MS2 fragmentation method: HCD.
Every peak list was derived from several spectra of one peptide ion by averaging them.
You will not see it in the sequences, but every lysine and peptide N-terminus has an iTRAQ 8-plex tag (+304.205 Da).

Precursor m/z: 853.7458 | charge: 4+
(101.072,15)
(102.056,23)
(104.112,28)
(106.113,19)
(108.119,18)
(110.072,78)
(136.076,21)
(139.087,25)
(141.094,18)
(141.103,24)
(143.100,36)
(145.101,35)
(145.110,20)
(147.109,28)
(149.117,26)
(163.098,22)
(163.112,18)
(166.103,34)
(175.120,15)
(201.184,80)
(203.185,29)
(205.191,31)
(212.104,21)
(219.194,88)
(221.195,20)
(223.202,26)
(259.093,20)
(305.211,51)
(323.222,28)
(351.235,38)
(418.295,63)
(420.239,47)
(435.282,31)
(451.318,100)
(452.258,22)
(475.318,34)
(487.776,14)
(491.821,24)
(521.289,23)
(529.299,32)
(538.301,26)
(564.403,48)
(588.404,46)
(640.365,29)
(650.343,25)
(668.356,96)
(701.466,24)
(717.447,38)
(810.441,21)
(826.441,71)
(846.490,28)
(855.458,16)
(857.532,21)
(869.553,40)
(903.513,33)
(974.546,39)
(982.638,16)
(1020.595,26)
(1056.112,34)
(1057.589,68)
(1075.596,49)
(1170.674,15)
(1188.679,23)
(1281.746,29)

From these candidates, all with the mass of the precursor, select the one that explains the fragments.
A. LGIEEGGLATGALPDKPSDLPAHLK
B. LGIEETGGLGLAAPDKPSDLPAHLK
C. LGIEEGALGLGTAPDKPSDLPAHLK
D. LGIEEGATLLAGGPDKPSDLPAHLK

Option: D; peptide: LGIEEGATLLAGGPDKPSDLPAHLK.

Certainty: confident, 99%
Marked peaks:
451.32,y_1
110.07,H immonium
1057.59,b_8-H2O
418.30,b_1
305.21,whole tag
1075.60,b_8
564.40,y_2
588.40,b_3
869.55,y_5
974.55,b_7
717.45,b_4
351.24,y_3²⁺
1056.11,y_15²⁺
475.32,b_2
903.51,b_6
435.28,y_5²⁺
1281.75,y_9
846.49,b_5
1020.60,y_14²⁺
491.82,y_6²⁺
701.47,y_3
102.06,E immonium
1188.68,b_9
857.53,y_10²⁺
212.10,GGP internal
259.09,EE internal
982.64,y_6
1170.67,b_9-H2O